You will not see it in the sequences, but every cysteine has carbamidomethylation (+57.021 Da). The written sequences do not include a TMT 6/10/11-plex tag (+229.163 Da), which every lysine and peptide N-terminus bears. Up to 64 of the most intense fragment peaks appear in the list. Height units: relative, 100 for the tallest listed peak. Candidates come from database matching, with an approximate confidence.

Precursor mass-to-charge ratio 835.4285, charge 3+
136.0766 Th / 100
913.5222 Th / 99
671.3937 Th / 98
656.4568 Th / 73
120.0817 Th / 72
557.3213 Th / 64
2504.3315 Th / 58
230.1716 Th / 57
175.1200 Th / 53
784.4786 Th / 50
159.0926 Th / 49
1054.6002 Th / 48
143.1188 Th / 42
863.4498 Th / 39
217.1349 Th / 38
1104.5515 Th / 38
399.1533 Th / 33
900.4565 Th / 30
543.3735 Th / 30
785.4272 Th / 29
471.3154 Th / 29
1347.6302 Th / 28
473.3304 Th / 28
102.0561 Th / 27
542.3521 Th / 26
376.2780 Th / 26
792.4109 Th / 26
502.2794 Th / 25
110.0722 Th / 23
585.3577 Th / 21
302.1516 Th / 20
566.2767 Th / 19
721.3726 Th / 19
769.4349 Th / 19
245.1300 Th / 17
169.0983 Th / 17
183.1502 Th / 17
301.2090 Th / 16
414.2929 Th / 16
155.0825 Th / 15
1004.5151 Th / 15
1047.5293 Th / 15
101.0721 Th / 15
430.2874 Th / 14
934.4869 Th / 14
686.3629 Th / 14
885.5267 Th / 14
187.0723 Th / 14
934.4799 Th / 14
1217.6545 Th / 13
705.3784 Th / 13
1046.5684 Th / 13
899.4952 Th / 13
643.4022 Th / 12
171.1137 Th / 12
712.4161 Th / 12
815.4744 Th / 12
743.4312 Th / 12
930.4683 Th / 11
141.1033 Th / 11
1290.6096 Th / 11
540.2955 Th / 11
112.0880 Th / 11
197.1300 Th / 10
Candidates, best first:
1. ALGAELEPFGGEGFDVEPVWR: 0.99
Mods: only the fixed ones
Formula: C113[13C]4H171N26[15N]O34
Calculated mass: 2503.2586 Da
Matched intensity: 56%
Backbone bonds with an ion: 16 of 20
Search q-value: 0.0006
Precursor neutral mass: 2503.264 Da
Matched peaks: 913.52 is b7, 671.39 is b5, 120.08 is imm. F, 557.32 is y4, 230.17 is tag ion, 175.12 is y1, 784.48 is b6, 159.09 is imm. W, 143.12 is internal LG-CO, 217.13 is internal PF-CO, 1104.55 is y9, 900.46 is y7, 785.43 is y6, 471.32 is b3, 1347.63 is y12, 102.06 is imm. E, 542.35 is b4, 302.15 is internal PFG, 245.13 is internal PF, 301.21 is b1, 414.29 is b2, 1047.53 is y8, 686.36 is y5, 885.53 is a7, 187.07 is internal GE, 643.40 is a5, 171.11 is internal LG, 1290.61 is y11, 540.30 is y4-NH3, 112.09 is imm. R-NH3, 197.13 is internal PV

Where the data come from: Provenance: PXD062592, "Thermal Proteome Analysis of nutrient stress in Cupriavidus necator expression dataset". Sample source (organism): Cupriavidus necator H16. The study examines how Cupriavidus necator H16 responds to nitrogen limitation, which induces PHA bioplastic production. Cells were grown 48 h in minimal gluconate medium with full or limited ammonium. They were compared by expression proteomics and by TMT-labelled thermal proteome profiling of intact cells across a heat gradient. Sample details: strain: H16; material: cells. Digestion was done with trypsin. The instrument in this experiment was Q Exactive. Charge deconvolution was applied to those fragments whose charge was readable.